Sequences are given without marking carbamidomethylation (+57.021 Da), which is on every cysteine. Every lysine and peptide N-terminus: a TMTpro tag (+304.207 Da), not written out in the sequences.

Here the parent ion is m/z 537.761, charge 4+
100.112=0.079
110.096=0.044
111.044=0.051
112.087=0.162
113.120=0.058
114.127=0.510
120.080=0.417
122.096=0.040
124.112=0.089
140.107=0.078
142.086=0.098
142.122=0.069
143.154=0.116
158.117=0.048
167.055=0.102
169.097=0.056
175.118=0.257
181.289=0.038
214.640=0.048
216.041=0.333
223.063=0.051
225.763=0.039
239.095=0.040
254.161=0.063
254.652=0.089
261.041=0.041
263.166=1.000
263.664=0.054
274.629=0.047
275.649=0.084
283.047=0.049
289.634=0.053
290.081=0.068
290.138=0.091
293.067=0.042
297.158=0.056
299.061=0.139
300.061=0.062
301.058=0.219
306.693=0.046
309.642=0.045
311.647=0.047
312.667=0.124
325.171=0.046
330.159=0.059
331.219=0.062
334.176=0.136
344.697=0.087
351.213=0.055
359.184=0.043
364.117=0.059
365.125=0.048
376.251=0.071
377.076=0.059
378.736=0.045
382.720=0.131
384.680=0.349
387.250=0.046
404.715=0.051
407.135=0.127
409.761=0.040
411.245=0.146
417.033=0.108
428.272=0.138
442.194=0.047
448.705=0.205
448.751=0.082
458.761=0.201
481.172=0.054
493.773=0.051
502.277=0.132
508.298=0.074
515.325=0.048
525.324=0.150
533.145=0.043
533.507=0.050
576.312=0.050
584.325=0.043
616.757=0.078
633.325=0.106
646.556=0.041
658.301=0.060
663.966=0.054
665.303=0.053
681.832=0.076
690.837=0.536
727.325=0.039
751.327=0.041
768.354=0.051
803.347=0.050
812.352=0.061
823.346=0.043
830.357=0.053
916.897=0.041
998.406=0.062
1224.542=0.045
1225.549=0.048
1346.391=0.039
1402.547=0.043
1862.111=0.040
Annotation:
175.118: y1 +R
331.219: y2 +R
428.272: y3 +P
214.640: y3^2
525.324: y4 +P
263.166: y4^2
768.354: y5 +Y[+79.9663]
384.680: y5^2
442.194: y6^2 +D
998.406: y7 +D
616.757: y9^2 +SF
376.251: b1 +A
458.761: b6^2
502.277: b7^2 +S
633.325: b9^2 +FD
690.837: b10^2 +D
812.352: b11^2 +Y[+79.9663]
411.245: y3-NH3
508.298: y4-NH3
254.652: y4-NH3^2
751.327: y5-NH3
515.325: b2-NH3
306.693: b3-NH3^2
681.832: b10-H2O^2
803.347: b11-H2O^2
533.507: precursor-NH3^4
169.097: internal-PA
254.161: internal-RP
351.213: internal-PPR
112.087: imm R-NH3
120.080: imm F
216.041: imm Y(ph)
Rank 1: ARPATDSFDDY[+79.9663]PPRR
Est. probability: 99%
PTMs: phosphorylation on Y11
Monoisotopic mass: 2147.0122 Da
Share of listed intensity explained: 50%
Species: Homo sapiens
Stretches of unproven order: R2-D6

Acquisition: The biological source of the sample is Homo sapiens. Tyrosine phosphoproteome profiling of tyrosine kinase-driven non-small cell lung cancer cell lines that are tolerant or sensitive to genotype-matched kinase inhibitors (MET, ALK, EGFR), comparing basal and inhibitor-treated phosphotyrosine signaling. Each run is one TMTpro multiplex combining several cell lines and treatment conditions for one driver kinase. Conditions of this sample: material: cultured cancer cells; medium: RPMI-1640 with 10% FBS; extract: phosphotyrosine peptide immunoprecipitation then Fe-NTA enrichment. The proteins were cleaved with trypsin. Spectra were recorded on Orbitrap Exploris 480 using HCD fragmentation.